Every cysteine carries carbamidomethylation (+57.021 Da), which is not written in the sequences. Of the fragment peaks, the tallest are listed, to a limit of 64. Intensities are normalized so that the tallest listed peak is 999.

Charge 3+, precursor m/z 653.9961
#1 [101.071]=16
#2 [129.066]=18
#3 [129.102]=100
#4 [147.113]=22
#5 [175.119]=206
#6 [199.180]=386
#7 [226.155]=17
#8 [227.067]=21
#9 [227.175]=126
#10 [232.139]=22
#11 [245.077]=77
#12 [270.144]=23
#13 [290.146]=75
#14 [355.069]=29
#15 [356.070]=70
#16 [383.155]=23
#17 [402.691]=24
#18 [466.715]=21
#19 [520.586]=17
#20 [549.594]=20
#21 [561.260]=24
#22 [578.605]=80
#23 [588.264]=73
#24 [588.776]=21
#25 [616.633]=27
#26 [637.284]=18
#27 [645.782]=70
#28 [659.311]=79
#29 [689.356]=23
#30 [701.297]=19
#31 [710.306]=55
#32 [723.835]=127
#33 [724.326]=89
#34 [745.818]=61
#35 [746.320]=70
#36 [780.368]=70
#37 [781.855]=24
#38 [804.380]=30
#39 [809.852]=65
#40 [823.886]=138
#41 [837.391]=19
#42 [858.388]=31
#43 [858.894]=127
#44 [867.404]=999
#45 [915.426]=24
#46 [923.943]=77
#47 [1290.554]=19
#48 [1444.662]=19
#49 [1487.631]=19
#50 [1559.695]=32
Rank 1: IISSIEQKEEGRGNEDR, secure, 99%
Modifications: none; Precursor mass error: +0.4 ppm; Share of listed intensity explained: 70%; Backbone bonds with an ion: 9 of 16; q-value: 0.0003; Source protein: 14-3-3 protein (SHCRBa_121_P14_F_240, A0A059Q1L8); Protein positions: 68-84; Residues whose order the peaks leave open: Q7-E9, E10-E15
Fragment assignments: 175.119 = y1, 290.146 = y2, 466.715 = y8++, 659.311 = y11++, 723.835 = y12++, 780.368 = y13++, 823.886 = y14++, 549.594 = y14+++, 867.404 = y15++, 578.605 = y15+++, 923.943 = y16++, 227.175 = b2, 858.388 = y15-H2O++, 858.894 = y15-NH3++, 915.426 = y16-NH3++, 199.180 = a2, 227.067 = int ED-H2O, 245.077 = int ED, 101.071 = Imm-Q

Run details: Cleavage enzyme: trypsin. The peptides were measured on Q Exactive.